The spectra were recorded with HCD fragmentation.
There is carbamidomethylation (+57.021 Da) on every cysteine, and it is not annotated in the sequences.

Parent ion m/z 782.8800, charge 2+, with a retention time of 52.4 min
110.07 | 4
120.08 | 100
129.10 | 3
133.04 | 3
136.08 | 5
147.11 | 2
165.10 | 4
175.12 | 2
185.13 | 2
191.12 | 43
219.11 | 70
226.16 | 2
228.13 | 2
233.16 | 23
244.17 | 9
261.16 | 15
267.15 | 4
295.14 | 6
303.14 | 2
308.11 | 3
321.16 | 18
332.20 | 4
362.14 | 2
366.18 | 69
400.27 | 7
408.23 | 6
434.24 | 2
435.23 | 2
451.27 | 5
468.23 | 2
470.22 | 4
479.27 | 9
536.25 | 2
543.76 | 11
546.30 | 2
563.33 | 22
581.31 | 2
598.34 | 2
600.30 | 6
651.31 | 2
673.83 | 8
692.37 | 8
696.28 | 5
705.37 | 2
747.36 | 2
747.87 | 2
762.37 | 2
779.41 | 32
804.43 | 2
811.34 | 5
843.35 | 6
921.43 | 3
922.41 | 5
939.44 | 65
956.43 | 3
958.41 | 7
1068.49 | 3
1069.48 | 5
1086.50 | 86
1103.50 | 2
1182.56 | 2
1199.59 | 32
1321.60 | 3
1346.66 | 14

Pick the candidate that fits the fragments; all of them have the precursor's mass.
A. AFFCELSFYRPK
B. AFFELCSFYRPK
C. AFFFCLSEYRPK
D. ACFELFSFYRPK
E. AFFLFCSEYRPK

Final answer: E, AFFLFCSEYRPK.

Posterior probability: 0.90
Peaks accounted for:
mz,ion
120.08,Imm-F
129.10,y1-18
133.04,Imm-C(cam)
136.08,Imm-Y
147.11,y1
191.12,a2
219.11,b2
226.16,y2-18
233.16,internal-FL-28
244.17,y2
261.16,internal-FL
267.15,internal-FF-28
295.14,internal-FF
308.11,internal-FC
366.18,b3
400.27,y3
408.23,internal-FFL
451.27,a4
470.22,y7(2+)
479.27,b4
536.25,internal-SEYR
543.76,y8(2+)
546.30,y4-17
563.33,y4
600.30,y9(2+)
673.83,y10(2+)
692.37,y5
747.36,y11(2+)
747.87,y11(2+) M+1
762.37,y6-17
779.41,y6
921.43,y7-18
922.41,y7-17
939.44,y7
1068.49,y8-18
1069.48,y8-17
1086.50,y8
1182.56,y9-17
1199.59,y9
1321.60,b10
1346.66,y10